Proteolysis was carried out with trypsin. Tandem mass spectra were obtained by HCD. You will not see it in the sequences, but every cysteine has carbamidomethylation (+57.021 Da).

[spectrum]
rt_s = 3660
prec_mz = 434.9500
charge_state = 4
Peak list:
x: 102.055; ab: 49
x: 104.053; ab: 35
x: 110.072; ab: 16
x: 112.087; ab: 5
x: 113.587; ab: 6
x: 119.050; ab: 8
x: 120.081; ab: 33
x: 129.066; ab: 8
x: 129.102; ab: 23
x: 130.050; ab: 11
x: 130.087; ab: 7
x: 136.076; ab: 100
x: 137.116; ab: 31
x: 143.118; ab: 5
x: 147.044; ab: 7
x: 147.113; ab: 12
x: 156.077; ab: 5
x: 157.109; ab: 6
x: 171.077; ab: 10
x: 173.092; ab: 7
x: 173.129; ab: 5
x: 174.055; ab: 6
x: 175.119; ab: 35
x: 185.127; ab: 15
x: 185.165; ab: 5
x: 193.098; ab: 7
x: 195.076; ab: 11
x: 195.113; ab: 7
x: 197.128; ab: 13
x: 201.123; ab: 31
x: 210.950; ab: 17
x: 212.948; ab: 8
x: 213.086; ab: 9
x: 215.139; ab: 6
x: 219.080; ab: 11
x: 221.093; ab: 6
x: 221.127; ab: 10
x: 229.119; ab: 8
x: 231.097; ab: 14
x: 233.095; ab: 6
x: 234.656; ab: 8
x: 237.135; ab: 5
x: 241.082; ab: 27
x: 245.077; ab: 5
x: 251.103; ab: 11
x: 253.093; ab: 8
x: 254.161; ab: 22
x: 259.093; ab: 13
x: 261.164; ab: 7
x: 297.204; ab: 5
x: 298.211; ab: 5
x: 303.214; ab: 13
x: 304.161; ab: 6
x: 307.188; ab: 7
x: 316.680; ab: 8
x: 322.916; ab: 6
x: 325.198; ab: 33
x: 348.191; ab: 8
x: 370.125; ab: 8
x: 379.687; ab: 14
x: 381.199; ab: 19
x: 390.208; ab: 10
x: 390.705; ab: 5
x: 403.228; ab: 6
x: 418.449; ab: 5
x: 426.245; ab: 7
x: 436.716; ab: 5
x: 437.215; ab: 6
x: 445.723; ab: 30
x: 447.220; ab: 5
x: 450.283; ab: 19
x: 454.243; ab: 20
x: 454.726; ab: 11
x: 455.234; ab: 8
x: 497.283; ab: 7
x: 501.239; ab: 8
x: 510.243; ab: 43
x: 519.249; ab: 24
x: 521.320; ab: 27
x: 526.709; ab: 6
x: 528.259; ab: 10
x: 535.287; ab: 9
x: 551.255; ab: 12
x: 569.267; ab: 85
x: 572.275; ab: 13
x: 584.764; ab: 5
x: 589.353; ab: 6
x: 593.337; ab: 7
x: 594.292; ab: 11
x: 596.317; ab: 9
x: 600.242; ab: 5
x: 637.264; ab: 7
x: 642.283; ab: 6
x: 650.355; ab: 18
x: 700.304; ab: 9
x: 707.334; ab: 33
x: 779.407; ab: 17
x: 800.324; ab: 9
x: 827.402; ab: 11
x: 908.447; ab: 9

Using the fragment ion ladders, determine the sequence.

The 4+ precursor ion, m/z 434.9500, has neutral mass 1735.771 Da.

y-ion ladder, read starting at the C-terminus, from H2O plus a proton (19.018):
y1 175.119: +156.101 = R
y2 303.214: +128.095 = K
y3 450.283: +147.069 = F
y4 521.320: +71.037 = A
y6 779.407: +258.087 = maybe E + E
y7 908.447: +129.040 = E
Difference between MH+ and the last y ion: 828.33 = a stretch that the mass alone does not identify

b ladder as read from the N-terminus, with a proton (1.007) as the base:
b2 254.161: +253.154 = possibly P + R (order not shown)
b3 325.198: +71.037 = A
b4 454.243: +129.045 = E
b5 569.267: +115.024 = D
b6 700.304: +131.037 = M

Given the precursor mass, the b ion at 700.304 and the y ion at 908.447 break bonds that are 129.03 apart: E

The steps fix [253.154]AEDMEE[258.087]AFKR, where a mass stands for residues that they leave open.

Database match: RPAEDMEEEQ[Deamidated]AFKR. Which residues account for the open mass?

253.154 Da is RP, whose residues add up to 253.154.
258.087 Da is EQ[Deamidated], whose residues add up to 258.085.
Its calculated mass is 1735.784 Da, and the precursor gives 1735.771.

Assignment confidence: 0.90
Ion assignments: Imm-E (102.055), Imm-M (104.053), Imm-R-NH3 (112.087), Imm-F (120.081), y1-H2O (157.109), y1 (175.119), internal EE-CO (231.097), b2-NH3 (237.135), internal EE-H2O (241.082), internal ED (245.077), b2 (254.161), internal EE (259.093), y4++ (261.164), a3 (297.204), y2 (303.214), b3-H2O (307.188), b3 (325.198), y6-H2O++ (381.199), y6++ (390.208), a4 (426.245), b4-NH3 (437.215), y7-H2O++ (445.723), y3 (450.283), b4 (454.243), y7++ (454.726), y8-H2O++ (510.243), y8++ (519.249), y4 (521.320), b5-H2O (551.255), b5 (569.267), y9++ (584.764), y10++ (642.283), b6 (700.304), y6 (779.407), y7 (908.447)